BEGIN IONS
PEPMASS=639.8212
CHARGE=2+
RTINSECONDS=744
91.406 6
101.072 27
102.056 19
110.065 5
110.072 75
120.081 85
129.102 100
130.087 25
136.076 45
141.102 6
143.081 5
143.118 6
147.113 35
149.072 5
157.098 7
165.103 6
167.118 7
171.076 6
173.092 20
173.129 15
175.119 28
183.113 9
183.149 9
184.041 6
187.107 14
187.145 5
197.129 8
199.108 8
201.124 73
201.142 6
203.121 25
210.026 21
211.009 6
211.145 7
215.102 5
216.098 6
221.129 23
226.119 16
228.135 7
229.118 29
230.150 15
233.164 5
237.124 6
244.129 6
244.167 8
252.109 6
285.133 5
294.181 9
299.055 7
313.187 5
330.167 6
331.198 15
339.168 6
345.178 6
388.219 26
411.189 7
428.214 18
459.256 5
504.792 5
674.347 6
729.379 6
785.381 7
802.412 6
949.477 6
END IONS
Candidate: DLTFQNTAGPSK
ID confidence: 80%
Lower-ranked matches: DITFQNTAGPSK (20%)
The sequence fits with Ile and with Leu.
Peak labels (top candidate):
101.072	imm. Q
120.081	imm. F
129.102	y1-H2O
130.087	y1-NH3
147.113	y1
201.124	a2
226.119	int AGP
229.118	b2
313.187	y3-H2O
330.167	b3
331.198	y3
388.219	y4
459.256	y5
674.347	y7
785.381	y8-NH3
802.412	y8
949.477	y9

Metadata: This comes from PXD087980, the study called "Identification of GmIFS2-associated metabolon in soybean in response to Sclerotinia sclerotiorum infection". Sample: Glycine max. The proteins were cleaved with trypsin. The mass spectrometer was Q Exactive.